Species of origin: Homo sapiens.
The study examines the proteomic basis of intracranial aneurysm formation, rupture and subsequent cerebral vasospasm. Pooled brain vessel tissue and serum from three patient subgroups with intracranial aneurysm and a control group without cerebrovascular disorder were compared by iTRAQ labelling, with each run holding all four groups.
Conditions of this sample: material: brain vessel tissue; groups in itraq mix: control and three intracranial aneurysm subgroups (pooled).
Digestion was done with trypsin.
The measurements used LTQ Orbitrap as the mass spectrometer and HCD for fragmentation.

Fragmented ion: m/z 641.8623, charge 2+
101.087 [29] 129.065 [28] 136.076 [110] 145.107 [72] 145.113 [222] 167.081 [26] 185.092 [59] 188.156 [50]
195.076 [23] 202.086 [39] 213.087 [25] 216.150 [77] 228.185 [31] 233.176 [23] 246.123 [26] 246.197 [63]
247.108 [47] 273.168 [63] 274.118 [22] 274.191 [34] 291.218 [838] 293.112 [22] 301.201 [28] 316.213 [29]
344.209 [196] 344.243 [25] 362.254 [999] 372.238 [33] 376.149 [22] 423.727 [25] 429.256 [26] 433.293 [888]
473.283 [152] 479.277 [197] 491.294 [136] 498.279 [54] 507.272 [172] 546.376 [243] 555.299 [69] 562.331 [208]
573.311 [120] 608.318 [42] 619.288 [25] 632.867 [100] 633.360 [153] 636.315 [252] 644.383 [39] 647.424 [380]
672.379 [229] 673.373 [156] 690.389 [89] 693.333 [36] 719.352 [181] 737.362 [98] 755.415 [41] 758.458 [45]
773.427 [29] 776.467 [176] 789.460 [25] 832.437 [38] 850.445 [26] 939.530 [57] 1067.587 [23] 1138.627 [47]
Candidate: (+144.10)-AQYETIAAK(+144.10)
Match confidence: 99%
PTMs: an iTRAQ 4-plex tag on the N-terminus and an iTRAQ 4-plex tag on K9; Explained intensity: 70%; Bonds covered: 8 of 8; Protein match: Desmin (DES, P17661); Precursor neutral mass: 1281.710 Da
Fragment ions:
291.218 y(1)
362.254 y(2)
433.293 y(3)
546.376 y(4)
647.424 y(5)
776.467 y(6)
939.530 y(7)
1067.587 y(8)
216.150 b(1)
344.209 b(2)
507.272 b(3)
636.315 b(4)
737.362 b(5)
850.445 b(6)
274.191 y(1)-NH3
344.243 y(2)-H2O
758.458 y(6)-H2O
619.288 b(4)-NH3
719.352 b(5)-H2O
832.437 b(6)-H2O
188.156 a(1)
316.213 a(2)
479.277 a(3)
608.318 a(4)
632.867 precursor-H2O^2
633.360 precursor-NH3^2
136.076 Imm-Y